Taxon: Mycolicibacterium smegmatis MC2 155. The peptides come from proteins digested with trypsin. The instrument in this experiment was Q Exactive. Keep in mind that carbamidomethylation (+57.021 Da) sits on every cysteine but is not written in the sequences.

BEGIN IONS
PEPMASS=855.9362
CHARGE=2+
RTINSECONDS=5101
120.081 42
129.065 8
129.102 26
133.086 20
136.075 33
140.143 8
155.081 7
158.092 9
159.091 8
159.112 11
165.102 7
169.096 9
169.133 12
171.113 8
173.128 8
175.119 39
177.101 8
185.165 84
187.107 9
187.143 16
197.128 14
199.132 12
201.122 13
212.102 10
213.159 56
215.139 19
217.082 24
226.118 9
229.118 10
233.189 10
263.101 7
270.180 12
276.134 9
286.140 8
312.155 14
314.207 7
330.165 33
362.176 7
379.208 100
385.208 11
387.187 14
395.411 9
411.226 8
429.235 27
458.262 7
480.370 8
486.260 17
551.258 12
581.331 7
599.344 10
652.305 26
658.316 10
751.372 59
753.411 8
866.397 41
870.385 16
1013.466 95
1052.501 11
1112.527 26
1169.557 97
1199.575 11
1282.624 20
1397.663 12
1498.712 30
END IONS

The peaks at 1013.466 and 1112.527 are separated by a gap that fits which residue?
The gap is 99.061, which matches valine (V), residue mass 99.068.

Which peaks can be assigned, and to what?
y1 175.12
y3 379.21
y5 551.26
y6 652.31
y7 751.37
y8 866.40
y9 1013.47
y10 1112.53
y11 1169.56
y13 1397.66
y14 1498.71
b2 213.16
b3 314.21
b4 429.24
b6 599.34
y1-NH3 158.09
b4-H2O 411.23
b6-H2O 581.33
a2 185.17
LG internal 171.11
VT-CO internal 173.13
IT-CO internal 187.14
IT-H2O internal 197.13
VT internal 201.12
IT internal 215.14
TD internal 217.08
DL internal 229.12
FD internal 263.10
LGV internal 270.18
DLG internal 286.14
ITD-H2O internal 312.16
ITD internal 330.17
DLGV internal 385.21
TDLG internal 387.19
Imm-F 120.08

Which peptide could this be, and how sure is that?
VITDLGVFDVTGDGFR
Confidence in the match: 99%

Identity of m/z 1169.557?
The peak at m/z 1169.557 is assigned to y11, which represents the last 11 residues (GVFDVTGDGFR), charge 1+.